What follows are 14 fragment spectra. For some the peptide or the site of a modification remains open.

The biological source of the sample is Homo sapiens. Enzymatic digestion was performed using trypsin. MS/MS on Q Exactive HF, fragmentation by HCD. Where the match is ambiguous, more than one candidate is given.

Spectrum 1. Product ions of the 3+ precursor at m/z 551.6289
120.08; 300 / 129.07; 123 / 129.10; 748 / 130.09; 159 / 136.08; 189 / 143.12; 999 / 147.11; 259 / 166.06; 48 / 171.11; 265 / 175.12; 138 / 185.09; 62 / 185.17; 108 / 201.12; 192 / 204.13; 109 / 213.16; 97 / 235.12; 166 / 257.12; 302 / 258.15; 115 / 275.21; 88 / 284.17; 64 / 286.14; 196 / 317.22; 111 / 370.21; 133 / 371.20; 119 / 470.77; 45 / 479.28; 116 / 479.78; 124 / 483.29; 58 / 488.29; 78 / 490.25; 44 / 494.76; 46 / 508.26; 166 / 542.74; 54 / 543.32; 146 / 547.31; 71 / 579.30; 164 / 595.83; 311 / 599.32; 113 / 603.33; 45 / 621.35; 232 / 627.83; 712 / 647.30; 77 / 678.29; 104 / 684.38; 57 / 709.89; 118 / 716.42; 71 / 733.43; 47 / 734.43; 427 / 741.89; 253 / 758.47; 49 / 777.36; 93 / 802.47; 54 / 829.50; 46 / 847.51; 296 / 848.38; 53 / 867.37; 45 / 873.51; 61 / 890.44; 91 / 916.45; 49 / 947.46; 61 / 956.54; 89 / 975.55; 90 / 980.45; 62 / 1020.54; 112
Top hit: AVDIPHM(ox)DIE(cam)ALKK
Reliability: moderate
Not ruled out: AVDIPHM(ox)D(cam)IEALKK (very low)
Explained peaks for the first candidate: {"129.10": "y1-H2O", "130.09": "y1-NH3", "143.12": "a2", "147.11": "y1", "171.11": "b2", "258.15": "a3", "275.21": "y2", "286.14": "b3", "547.31": "y9-CH4SO^2", "579.30": "y9^2", "595.83": "y10-CH4SO^2", "627.83": "y10^2", "684.38": "y11^2", "709.89": "y12-CH4SO^2", "741.89": "y12^2", "873.51": "y7", "956.54": "y8-CH4SO", "1020.54": "y8"}

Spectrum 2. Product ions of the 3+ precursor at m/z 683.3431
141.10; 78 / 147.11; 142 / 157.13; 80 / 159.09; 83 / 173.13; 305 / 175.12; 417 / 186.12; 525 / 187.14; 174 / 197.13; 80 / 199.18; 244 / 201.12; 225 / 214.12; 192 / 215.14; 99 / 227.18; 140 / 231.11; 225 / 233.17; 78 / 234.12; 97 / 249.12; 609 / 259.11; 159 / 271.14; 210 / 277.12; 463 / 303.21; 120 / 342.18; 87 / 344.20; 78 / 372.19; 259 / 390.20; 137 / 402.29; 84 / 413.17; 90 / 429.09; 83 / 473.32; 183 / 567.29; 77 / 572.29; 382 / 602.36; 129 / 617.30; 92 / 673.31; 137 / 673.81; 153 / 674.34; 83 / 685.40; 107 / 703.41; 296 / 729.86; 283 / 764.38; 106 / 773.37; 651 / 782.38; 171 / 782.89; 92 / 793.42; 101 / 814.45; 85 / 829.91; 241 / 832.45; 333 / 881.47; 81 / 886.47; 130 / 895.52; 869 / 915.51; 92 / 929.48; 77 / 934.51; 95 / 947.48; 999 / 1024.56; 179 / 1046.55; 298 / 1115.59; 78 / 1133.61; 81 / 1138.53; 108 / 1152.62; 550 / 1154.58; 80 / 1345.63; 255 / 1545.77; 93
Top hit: unidentified

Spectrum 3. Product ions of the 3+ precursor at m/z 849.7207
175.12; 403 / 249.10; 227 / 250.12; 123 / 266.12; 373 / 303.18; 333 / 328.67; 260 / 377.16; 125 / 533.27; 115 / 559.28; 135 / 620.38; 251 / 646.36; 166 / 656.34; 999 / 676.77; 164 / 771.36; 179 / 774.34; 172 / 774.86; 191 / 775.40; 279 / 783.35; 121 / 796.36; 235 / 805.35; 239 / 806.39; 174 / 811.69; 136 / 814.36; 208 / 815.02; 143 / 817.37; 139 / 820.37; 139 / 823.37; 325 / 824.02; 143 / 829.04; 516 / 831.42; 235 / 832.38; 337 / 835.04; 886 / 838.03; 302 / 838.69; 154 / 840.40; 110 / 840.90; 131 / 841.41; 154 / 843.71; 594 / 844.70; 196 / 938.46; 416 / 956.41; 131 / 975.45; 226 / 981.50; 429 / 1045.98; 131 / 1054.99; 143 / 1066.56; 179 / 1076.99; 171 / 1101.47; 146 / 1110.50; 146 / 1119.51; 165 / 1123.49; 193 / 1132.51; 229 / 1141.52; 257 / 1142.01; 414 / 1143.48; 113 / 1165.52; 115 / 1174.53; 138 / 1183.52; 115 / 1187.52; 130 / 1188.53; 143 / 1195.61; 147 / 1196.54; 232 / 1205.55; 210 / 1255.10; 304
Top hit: HQEGEIFDTEKEKYEITEQR with a potassium ion in place of a proton (+37.956 Da) (unlocalised)
Reliability: high
Protein: Large ribosomal subunit protein eL6 (RPL6, Q02878)
Explained peaks: {"175.12": "y1", "249.10": "b2-NH3", "266.12": "b2", "303.18": "y2", "377.16": "b3-H2O", "533.27": "y4", "646.36": "y5", "676.77": "b11^2", "775.40": "y6", "796.36": "y12^2", "805.35": "b13^2", "823.37": "b7-H2O", "843.71": "p-H2O^3", "938.46": "y7", "956.41": "b8", "975.45": "y15-NH3^2", "1066.56": "y8", "1076.99": "y17^2", "1132.51": "y18-H2O^2", "1141.52": "y18^2", "1195.61": "y9", "1196.54": "y19-H2O^2", "1205.55": "y19^2"}

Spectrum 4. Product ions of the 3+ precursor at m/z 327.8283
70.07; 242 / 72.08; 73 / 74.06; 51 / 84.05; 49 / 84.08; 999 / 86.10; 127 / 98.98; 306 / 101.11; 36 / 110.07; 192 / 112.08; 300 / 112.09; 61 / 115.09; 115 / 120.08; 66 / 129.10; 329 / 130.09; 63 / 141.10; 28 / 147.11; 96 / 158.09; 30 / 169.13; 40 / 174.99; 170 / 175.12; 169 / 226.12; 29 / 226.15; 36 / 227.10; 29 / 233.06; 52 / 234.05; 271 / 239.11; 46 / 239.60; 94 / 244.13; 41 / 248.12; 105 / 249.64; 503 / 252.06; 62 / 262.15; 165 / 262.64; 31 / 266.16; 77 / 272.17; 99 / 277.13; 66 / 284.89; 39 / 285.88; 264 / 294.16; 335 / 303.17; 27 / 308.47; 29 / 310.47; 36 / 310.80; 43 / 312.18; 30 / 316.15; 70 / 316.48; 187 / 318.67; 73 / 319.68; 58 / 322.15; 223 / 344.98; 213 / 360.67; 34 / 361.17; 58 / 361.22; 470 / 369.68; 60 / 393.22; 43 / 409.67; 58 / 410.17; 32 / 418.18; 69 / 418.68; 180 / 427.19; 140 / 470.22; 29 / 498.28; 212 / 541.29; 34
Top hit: KDKDPVNK, carrying a calcium ion in place of two protons (+37.947 Da) at an undetermined site
Reliability: very low
Explained peaks: {"70.07": "Imm-P", "72.08": "Imm-V", "74.06": "y1^2", "84.08": "Imm-K-NH3", "101.11": "a1", "129.10": "y1-H2O", "130.09": "y1-NH3", "147.11": "y1", "226.12": "b2-H2O", "227.10": "b2-NH3", "244.13": "b2", "322.15": "p-NH3^3", "360.67": "y6-H2O^2", "361.17": "b6^2", "369.68": "y6^2", "409.67": "b7-NH3^2", "418.18": "b7^2", "418.68": "y7-NH3^2", "427.19": "y7^2"}

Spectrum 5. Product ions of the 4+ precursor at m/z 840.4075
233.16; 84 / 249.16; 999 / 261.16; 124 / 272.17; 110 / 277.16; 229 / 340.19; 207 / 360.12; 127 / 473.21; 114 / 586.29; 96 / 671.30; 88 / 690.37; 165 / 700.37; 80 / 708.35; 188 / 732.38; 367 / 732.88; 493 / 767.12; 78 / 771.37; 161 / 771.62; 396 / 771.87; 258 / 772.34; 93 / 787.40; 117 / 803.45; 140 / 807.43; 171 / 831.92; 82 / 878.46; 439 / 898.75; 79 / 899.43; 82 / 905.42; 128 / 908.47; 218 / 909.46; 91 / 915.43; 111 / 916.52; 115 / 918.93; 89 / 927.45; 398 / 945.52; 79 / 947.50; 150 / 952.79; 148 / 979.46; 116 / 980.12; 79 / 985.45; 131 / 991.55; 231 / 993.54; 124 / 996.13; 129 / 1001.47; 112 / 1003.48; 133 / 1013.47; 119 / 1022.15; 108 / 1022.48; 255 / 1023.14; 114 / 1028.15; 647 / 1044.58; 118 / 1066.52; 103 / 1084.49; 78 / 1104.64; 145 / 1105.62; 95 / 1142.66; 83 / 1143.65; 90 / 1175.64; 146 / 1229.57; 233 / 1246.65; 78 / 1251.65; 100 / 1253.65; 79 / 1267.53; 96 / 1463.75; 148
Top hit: no peptide assigned

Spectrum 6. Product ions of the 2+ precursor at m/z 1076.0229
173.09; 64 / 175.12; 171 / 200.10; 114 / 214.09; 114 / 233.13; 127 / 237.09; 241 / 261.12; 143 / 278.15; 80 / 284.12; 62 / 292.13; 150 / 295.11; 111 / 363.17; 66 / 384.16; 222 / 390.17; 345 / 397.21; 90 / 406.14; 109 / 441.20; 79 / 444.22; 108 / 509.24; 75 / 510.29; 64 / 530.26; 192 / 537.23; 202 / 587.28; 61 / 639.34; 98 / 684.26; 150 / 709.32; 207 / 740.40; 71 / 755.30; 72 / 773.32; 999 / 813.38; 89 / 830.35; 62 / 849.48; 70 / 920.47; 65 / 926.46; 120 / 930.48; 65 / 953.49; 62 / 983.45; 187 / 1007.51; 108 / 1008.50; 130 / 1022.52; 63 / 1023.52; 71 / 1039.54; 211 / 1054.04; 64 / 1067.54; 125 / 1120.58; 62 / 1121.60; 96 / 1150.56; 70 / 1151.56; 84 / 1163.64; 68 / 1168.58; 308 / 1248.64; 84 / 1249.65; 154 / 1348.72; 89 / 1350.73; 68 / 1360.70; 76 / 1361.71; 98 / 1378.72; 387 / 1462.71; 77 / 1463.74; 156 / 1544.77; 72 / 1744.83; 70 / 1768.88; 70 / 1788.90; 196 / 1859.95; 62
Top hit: TNGKEPE(cam)LLEPIPYEFM(ox)A
Reliability: very low
Not ruled out: TNGKE(cam)PELLEPIPYEFM(ox)A (very low); TNGK(cam)EPELLEPIPYEFM(ox)A (very low)
Explained peaks for the first candidate: {"173.09": "y2-CH4SO", "233.13": "int(PY-CO)", "237.09": "y2", "261.12": "int(PY)", "284.12": "int(PE(cam))", "295.11": "int(FM(ox))", "384.16": "y3", "390.17": "int(PYE)", "397.21": "int(PE(cam)L)", "510.29": "int(PE(cam)LL)", "530.26": "b5", "537.23": "int(PYEF)", "639.34": "int(PE(cam)LLE)", "709.32": "y6-CH4SO", "773.32": "y6", "813.38": "b7", "926.46": "b8", "983.45": "y8", "1022.52": "b9-NH3", "1023.52": "b9-NH3 13C", "1039.54": "b9", "1150.56": "b10-H2O", "1151.56": "b10-NH3", "1168.58": "b10", "1350.73": "a12", "1360.70": "b12-H2O", "1361.71": "b12-H2O 13C", "1378.72": "b12"}

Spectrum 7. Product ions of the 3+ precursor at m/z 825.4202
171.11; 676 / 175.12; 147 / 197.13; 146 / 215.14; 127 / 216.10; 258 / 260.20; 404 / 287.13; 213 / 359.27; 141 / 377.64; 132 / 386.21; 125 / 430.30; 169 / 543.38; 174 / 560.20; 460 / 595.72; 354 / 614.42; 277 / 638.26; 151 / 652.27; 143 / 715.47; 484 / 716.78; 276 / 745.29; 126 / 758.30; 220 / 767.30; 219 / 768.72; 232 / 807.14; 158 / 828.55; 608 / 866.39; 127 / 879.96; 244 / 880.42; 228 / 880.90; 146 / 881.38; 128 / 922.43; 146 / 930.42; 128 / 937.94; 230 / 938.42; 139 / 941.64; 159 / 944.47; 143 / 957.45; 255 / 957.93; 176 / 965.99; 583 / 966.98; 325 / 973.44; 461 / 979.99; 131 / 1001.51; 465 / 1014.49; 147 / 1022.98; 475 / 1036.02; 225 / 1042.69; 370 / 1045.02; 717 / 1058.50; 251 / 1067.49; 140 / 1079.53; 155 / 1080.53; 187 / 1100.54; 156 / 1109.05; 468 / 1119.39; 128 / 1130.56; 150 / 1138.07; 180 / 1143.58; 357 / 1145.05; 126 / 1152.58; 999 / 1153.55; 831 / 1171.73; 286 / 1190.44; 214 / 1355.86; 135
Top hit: AVSGASAGDYSDAIETLLTAIAVIK with a potassium ion in place of a proton (+37.956 Da); the site is not settled
Reliability: high
Protein: Cleavage and polyadenylation specificity factor subunit 7 (CPSF7, Q8N684)
Explained peaks: {"171.11": "b2", "197.13": "int(TL-H2O)", "215.14": "int(TL)", "216.10": "int(SGA)", "260.20": "y2", "287.13": "int(GASA)", "359.27": "y3", "386.21": "b5", "430.30": "y4", "543.38": "y5", "614.42": "y6", "715.47": "y7", "768.72": "y23^3", "828.55": "y8", "879.96": "y16^2", "941.64": "y9", "965.99": "y18^2", "1001.51": "y19^2", "1036.02": "y20-H2O^2", "1042.69": "y10", "1045.02": "y20^2", "1080.53": "y21^2", "1100.54": "y22-NH3^2", "1109.05": "y22^2", "1119.39": "b12", "1143.58": "y23-H2O^2", "1152.58": "y23^2", "1171.73": "y11", "1190.44": "b13", "1355.86": "y13"}

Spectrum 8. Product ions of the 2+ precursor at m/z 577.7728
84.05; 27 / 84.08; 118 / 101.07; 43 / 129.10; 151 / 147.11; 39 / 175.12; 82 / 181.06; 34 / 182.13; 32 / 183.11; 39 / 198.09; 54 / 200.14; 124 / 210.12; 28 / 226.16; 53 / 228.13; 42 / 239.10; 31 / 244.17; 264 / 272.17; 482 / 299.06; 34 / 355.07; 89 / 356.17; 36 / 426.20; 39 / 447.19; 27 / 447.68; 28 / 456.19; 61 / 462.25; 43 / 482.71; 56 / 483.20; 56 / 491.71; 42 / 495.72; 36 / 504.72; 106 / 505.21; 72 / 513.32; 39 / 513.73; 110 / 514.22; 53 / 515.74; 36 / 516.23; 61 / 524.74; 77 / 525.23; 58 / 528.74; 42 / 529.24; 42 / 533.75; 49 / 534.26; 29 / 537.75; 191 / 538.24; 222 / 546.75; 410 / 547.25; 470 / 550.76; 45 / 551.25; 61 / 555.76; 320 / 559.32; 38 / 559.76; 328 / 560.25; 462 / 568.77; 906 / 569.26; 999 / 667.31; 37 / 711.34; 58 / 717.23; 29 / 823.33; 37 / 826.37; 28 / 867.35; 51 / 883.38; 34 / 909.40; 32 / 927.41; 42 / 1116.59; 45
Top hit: none found

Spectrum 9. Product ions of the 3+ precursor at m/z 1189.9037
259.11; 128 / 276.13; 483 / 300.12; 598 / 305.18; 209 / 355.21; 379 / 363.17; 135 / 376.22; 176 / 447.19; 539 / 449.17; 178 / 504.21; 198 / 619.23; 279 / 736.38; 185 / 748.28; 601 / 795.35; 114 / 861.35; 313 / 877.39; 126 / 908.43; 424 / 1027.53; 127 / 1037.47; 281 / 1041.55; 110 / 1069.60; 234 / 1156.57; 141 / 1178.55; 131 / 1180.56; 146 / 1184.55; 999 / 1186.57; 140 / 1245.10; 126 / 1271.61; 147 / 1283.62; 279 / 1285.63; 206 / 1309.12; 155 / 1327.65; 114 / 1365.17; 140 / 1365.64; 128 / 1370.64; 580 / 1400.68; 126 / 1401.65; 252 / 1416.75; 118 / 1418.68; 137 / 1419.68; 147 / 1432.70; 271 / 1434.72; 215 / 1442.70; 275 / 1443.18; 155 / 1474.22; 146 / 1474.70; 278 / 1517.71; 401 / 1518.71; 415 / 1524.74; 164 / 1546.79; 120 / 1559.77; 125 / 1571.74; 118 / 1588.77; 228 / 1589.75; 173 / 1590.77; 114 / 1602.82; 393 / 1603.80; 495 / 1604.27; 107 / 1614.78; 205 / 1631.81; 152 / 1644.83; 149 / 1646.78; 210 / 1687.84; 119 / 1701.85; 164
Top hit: FQSSAVM(ox)ALQEASEAYLVGLFEDTNLC(cam)AIHAK with a potassium ion in place of a proton (+37.956 Da); the site is not settled
Reliability: low
Explained peaks: {"259.11": "b2-NH3", "276.13": "b2", "355.21": "y3", "363.17": "b3", "504.21": "b5-NH3", "1027.53": "y9", "1180.56": "y21^2", "1245.10": "y22^2", "1271.61": "y11", "1309.12": "y23^2", "1365.64": "y24^2", "1400.68": "y12-H2O", "1401.65": "y12-NH3", "1418.68": "y12", "1419.68": "y12 13C", "1474.70": "y26^2", "1571.74": "y14-NH3", "1588.77": "y14", "1614.78": "y30-CH4SO^2", "1646.78": "y30^2", "1687.84": "y15"}

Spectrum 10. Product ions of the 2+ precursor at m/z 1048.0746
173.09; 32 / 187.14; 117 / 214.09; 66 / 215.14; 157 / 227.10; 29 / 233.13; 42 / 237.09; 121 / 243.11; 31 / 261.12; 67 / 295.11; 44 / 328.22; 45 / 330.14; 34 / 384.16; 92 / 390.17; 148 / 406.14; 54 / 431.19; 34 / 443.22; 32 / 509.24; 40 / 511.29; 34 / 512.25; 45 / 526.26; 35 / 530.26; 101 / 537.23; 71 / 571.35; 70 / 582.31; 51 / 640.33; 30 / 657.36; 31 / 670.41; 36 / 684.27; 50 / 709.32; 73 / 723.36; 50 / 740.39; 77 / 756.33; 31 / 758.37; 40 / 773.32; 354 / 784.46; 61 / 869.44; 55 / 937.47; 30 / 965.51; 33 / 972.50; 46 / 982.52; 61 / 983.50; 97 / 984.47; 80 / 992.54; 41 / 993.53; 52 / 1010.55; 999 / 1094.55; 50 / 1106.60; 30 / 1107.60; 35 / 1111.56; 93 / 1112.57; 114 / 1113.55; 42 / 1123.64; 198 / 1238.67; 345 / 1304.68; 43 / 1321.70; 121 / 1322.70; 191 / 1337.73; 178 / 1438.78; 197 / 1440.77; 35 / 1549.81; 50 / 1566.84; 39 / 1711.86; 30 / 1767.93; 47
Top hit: TILSNQTVDIPENVD(-h2o)ITLK
Reliability: low
Not ruled out: TILSNQTVDIPENVDIT(-h2o)LK (very low)
Protein: Large ribosomal subunit protein uL6 (RPL9, P32969)
Explained peaks for the first candidate: {"187.14": "a2", "215.14": "b2", "227.10": "int(PE)", "243.11": "int(NQ)", "328.22": "b3", "330.14": "int(SNQ)", "431.19": "int(SNQT)", "511.29": "b5-H2O", "537.23": "int(PENVD(-h2o))", "571.35": "y5", "640.33": "b6-NH3", "657.36": "b6", "670.41": "y6", "784.46": "y7", "972.50": "b9", "992.54": "y9-H2O", "993.53": "y9-NH3", "1010.55": "y9", "1106.60": "y10-NH3", "1107.60": "y10-NH3 13C", "1123.64": "y10", "1238.67": "y11", "1337.73": "y12", "1438.78": "y13", "1549.81": "y14-NH3", "1566.84": "y14", "1767.93": "y16"}

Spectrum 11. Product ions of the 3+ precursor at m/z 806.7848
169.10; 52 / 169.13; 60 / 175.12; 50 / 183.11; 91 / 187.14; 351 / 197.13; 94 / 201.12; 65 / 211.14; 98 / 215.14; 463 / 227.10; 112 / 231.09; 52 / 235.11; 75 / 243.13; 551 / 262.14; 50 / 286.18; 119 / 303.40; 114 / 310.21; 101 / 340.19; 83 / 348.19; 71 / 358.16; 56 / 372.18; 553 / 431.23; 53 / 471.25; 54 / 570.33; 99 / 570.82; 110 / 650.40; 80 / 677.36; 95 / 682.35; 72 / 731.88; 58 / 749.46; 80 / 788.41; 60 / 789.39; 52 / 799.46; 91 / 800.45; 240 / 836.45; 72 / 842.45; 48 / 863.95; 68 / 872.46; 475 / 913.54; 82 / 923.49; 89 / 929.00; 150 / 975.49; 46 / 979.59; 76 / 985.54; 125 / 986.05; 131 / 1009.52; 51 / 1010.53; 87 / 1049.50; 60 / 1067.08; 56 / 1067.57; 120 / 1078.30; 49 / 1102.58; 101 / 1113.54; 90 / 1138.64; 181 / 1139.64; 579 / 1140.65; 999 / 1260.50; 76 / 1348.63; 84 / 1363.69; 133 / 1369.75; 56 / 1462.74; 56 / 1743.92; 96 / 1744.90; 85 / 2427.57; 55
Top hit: TLAYLLPAIVHINH(cam)QPYLER
Reliability: moderate
Explained peaks: {"175.12": "y1", "187.14": "a2", "197.13": "b2-H2O", "215.14": "b2", "286.18": "b3", "348.19": "int(LAY)", "431.23": "b4-H2O", "677.36": "y5", "682.35": "y10^2", "731.88": "y11^2", "863.95": "y14-NH3^2", "872.46": "y14^2", "929.00": "y15^2", "985.54": "y16^2", "1067.08": "y17^2", "1067.57": "y17^2 13C", "1113.54": "y8", "1363.69": "y10", "1462.74": "y11", "1743.92": "y14"}

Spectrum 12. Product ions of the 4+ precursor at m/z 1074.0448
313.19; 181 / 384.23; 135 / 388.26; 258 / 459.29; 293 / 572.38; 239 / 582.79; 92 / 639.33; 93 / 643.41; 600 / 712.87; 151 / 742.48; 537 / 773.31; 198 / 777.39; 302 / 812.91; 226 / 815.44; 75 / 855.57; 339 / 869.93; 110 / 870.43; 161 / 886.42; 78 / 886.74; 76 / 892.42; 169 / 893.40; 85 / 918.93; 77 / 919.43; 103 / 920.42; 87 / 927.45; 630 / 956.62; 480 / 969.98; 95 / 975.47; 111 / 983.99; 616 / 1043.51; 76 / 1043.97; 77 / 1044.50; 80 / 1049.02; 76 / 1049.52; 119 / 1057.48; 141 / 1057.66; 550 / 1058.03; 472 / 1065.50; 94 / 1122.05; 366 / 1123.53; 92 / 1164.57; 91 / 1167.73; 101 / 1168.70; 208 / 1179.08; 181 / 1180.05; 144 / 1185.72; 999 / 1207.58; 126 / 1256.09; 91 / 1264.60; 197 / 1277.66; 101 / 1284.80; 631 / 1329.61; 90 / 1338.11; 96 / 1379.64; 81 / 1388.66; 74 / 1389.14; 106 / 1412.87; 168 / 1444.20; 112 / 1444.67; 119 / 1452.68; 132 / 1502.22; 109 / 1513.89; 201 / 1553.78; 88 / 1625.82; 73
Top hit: no reliable match

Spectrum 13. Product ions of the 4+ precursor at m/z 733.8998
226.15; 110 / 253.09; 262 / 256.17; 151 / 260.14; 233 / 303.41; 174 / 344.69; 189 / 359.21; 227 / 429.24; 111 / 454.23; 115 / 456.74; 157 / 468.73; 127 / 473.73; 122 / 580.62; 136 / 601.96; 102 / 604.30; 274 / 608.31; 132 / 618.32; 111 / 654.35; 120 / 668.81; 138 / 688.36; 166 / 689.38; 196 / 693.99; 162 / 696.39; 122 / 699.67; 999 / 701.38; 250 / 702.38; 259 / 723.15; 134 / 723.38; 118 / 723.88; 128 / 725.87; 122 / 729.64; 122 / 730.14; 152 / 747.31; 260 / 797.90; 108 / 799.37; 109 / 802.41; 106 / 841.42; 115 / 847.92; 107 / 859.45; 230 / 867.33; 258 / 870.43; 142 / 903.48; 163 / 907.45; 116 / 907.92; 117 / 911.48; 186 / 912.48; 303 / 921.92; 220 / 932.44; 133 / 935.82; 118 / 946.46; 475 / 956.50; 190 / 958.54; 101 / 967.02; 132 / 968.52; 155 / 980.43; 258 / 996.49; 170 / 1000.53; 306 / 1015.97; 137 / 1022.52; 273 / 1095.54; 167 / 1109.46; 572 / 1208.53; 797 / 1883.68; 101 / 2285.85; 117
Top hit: KPLPDHVSIVEPKDEILPTTPISEQK with a sodium ion in place of a proton (+21.982 Da); the site is not settled
Reliability: low
Explained peaks: {"226.15": "b2", "344.69": "b6^2", "429.24": "b8-NH3^2", "689.38": "y12^2", "701.38": "y6", "729.64": "p-NH3^4", "802.41": "y14-NH3^2", "859.45": "y15^2", "903.48": "y8", "967.02": "b17^2", "1000.53": "y9"}

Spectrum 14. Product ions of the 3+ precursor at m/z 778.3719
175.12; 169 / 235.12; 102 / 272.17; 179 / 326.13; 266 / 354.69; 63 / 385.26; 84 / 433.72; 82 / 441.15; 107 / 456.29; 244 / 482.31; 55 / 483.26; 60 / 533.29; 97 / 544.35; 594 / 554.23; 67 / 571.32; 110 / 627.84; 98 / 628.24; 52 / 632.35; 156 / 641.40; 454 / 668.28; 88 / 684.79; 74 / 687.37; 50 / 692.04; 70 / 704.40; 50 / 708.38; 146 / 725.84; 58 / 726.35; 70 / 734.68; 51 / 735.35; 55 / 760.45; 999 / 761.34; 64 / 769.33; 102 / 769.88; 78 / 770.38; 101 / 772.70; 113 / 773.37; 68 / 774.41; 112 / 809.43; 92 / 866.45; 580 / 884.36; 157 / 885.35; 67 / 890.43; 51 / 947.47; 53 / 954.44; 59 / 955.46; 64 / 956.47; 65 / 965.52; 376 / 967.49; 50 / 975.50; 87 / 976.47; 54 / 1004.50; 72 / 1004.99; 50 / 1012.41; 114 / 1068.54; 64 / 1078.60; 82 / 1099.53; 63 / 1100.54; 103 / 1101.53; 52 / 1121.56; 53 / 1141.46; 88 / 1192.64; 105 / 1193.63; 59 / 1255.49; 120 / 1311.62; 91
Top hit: MH(cam)DLNTDQENLVGTHDAPIR
Reliability: high
Calculated mass: 2332.0866 Da; Protein: Mitotic checkpoint protein BUB3 (BUB3, O43684)
Explained peaks: {"175.12": "y1", "326.13": "b2", "354.69": "y6^2", "385.26": "y3", "433.72": "y8^2", "441.15": "b3", "456.29": "y4", "483.26": "y9^2", "554.23": "b4", "571.32": "y5", "628.24": "b10^2", "668.28": "b5", "684.79": "b11^2", "708.38": "y6", "734.68": "y19^3", "769.33": "b6", "772.70": "p-NH3^3", "809.43": "y7", "866.45": "y8", "884.36": "b7", "890.43": "y16^2", "965.52": "y9", "1004.50": "y18^2", "1012.41": "b8", "1078.60": "y10", "1101.53": "y19^2", "1141.46": "b9", "1192.64": "y11", "1255.49": "b10"}